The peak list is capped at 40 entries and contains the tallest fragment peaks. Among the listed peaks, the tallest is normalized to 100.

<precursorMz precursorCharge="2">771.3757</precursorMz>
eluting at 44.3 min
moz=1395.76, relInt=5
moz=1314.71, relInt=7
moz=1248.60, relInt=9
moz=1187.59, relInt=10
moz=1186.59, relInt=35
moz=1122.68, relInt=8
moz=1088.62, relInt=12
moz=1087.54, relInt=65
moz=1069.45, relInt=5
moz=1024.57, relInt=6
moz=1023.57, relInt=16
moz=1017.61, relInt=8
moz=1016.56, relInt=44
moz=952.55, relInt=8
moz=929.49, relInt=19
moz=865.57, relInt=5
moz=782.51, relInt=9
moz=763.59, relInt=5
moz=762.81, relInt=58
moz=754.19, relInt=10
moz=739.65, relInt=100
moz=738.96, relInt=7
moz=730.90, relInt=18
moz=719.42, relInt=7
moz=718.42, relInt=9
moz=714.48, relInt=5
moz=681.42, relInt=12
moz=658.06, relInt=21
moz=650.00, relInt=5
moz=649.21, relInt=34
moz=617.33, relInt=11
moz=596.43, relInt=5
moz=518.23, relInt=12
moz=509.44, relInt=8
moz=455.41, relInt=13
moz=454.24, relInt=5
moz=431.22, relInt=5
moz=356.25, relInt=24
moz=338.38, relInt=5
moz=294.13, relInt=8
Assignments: 294.13: y2 +M(ox)K | 431.22: y3 +H | 518.23: y4 +S | 681.42: y5 +Y | 782.51: y6 +T | 929.49: y7 +F | 1016.56: y8 +S | 1087.54: y9 +A | 1186.59: y10 +V | 1314.71: y11 +Q | 658.06: y11²⁺ | 714.48: y12²⁺ +L | 356.25: b3 +NLQ | 455.41: b4 +V | 1248.60: b11 | 1395.76: b12 +M(ox) | 1069.45: y9-H2O | 338.38: b3-H2O | 509.44: b5-NH3 | 596.43: b6-NH3 | 762.81: prec-H2O²⁺ | 1017.61: y8 isotope | 1088.62: y9 isotope | 1187.59: y10 isotope
Proposed peptide: NLQVASFTYSHM(ox)K
Confidence in the match: 99%
Also possible: -
PTMs: oxidation on M12
Chemical formula: C68H104N18O21S
Calculated mass: 1540.7344 Da
Mass error: +1.6 ppm
Explained intensity: 62%
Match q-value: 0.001
Termini: one end was not made by the enzyme

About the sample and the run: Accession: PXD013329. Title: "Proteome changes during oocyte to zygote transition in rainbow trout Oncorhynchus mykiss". The sample was prepared from Oncorhynchus mykiss. The study measures proteome changes in rainbow trout eggs across the oocyte-to-zygote transition using label-free quantification. Eggs from six females were sampled unfertilized and at 50 min, 200 min and 15 h after fertilization. Sample conditions: material: egg; extract: 1% SDS lysate, in-gel trypsin digest. Proteins were cut into peptides with trypsin. The measurements used LTQ Orbitrap Elite as the mass spectrometer and CID for fragmentation. Low-resolution MS/MS; allow 0.5 m/z on fragment masses.